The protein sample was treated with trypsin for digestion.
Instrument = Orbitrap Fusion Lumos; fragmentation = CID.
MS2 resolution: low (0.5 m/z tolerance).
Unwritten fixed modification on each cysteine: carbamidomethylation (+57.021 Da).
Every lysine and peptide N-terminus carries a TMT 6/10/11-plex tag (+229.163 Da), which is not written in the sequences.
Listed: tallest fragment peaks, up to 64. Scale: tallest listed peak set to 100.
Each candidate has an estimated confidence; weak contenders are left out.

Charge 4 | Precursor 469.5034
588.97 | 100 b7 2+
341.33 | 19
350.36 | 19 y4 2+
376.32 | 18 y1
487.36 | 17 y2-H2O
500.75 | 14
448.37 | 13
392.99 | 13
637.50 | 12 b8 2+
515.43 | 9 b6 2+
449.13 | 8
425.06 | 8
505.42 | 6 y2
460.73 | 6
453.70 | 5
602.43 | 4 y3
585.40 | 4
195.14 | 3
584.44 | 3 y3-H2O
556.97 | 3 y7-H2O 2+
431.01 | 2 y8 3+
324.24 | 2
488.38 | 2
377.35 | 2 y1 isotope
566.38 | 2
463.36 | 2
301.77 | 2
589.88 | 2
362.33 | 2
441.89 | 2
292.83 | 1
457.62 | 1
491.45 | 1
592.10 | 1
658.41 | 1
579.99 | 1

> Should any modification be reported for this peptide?
Yes. Modification list: oxidation on M7.

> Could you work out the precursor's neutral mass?
Neutral mass: 1873.984 Da; formula: (m/z − 1.00728) × 4.

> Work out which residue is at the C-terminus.
Lysine (K).

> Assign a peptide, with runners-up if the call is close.
1) LLECHFM[Oxidation]PPEK, 0.99

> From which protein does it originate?
MKI67 FHA domain-interacting nucleolar phosphoprotein (NIFK, Q9BYG3), residues 115 to 125.

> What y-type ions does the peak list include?
y1, y2, y3, y4 and y8.

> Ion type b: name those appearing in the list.
b6, b7 and b8.

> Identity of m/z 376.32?
That peak, m/z 376.32, is y1: the last residue (K), charge 1+.